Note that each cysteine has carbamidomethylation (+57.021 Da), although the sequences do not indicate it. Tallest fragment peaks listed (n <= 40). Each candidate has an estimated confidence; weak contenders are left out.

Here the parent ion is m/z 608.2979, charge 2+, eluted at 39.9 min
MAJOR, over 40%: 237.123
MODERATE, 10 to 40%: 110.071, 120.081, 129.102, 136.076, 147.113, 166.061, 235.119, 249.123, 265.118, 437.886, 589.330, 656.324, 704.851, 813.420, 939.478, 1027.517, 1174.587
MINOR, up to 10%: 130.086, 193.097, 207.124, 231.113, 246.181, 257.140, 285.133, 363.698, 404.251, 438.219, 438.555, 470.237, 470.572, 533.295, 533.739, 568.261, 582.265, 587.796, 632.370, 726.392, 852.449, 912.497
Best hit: EFSGYVESGLK
Conf.: confident
Alternatives: none close
Molecular formula: C55H82N12O19 | Calculated mass: 1214.5819 Da | Intensity explained: 25% | Neutral mass: 1214.581 Da | Residues whose order the peaks leave open: E1-F2, G4-Y5, S8-L10
Assignments: 147.113 -> y1, 404.251 -> y4, 533.295 -> y5, 632.370 -> y6, 852.449 -> y8, 939.478 -> y9, 470.237 -> y9(2+), 129.102 -> y1-H2O, 130.086 -> y1-NH3, 249.123 -> a2, 120.081 -> imm(F), 136.076 -> imm(Y)
Further peaks fit a co-eluting peptide: TYFPHFDVSHGSAQVK [z=3] - 246.181 -> y2, 265.118 -> b2, 589.330 -> y6, 726.392 -> y7, 813.420 -> y8, 912.497 -> y9, 1027.517 -> y10, 1174.587 -> y11

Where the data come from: Species in the dataset: Homo sapiens and Mus musculus. Conditions of this sample: strain: C57BL/6; material: cerebellum; genotype: wild type; extract: whole tissue lysate (8 M urea); method: Orbitrap Exploris 480. enzyme=trypsin. Peptides were fragmented with HCD.